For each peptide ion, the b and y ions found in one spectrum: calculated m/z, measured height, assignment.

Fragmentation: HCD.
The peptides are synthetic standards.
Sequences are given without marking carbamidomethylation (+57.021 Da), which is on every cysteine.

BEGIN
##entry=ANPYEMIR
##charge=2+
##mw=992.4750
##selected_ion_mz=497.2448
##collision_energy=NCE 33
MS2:
[175.119,16.1%] <y1>
[186.087,20.8%] <b2>
[283.140,1.6%] <b3>
[288.203,4.2%] <y2>
[356.178,0.8%] <y5^2+>
[404.705,43.1%] <y6^2+>
[419.243,22.5%] <y3>
[548.286,58.7%] <y4>
[711.349,74.0%] <y5>
[808.402,100.0%] <y6>
[922.445,0.6%] <y7>
END

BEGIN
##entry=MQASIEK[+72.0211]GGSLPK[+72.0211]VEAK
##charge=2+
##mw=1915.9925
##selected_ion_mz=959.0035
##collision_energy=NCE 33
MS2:
[147.113,5.2%] <y1>
[218.150,10.8%] <y2>
[260.106,55.3%] <b2>
[331.143,25.7%] <b3>
[347.193,13.0%] <y3>
[418.175,12.4%] <b4>
[446.261,16.0%] <y4>
[531.250,3.0%] <b10^2+>
[531.260,3.0%] <b5>
[629.356,1.2%] <y11^2+>
[646.377,4.5%] <y5>
[660.302,4.1%] <b6>
[743.430,100.0%] <y6>
[856.514,9.6%] <y7>
[860.418,2.2%] <b7>
[893.483,1.6%] <y16^2+>
[917.440,1.1%] <b8>
[943.546,7.8%] <y8>
[974.461,0.8%] <b9>
[1000.567,15.8%] <y9>
[1057.589,64.5%] <y10>
[1061.493,1.0%] <b10>
[1174.577,0.9%] <b11>
[1257.705,27.0%] <y11>
[1386.747,25.6%] <y12>
[1499.832,6.9%] <y13>
[1586.864,6.5%] <y14>
[1657.901,6.9%] <y15>
END

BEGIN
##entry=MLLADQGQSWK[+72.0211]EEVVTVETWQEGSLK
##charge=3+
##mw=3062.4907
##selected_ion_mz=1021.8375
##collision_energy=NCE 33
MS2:
[147.113,58.2%] <y1>
[245.132,60.3%] <b2>
[260.197,28.4%] <y2>
[347.229,30.2%] <y3>
[358.216,38.8%] <b3>
[404.250,38.3%] <y4>
[533.293,45.3%] <y5>
[661.352,19.5%] <y6>
[665.827,19.0%] <b11^2+>
[730.348,22.4%] <b12^2+>
[847.431,43.4%] <y7>
[857.419,25.7%] <b8>
[944.451,20.4%] <b9>
[944.461,20.4%] <b16^2+>
[948.479,67.1%] <y8>
[1060.531,18.0%] <y17^2+>
[1077.521,100.0%] <y9>
[1130.530,25.9%] <b10>
[1176.589,45.5%] <y10>
[1260.616,24.4%] <y21^2+>
[1277.637,88.0%] <y11>
[1330.631,28.6%] <b22^2+>
[1330.646,28.6%] <b11>
[1376.706,55.0%] <y12>
END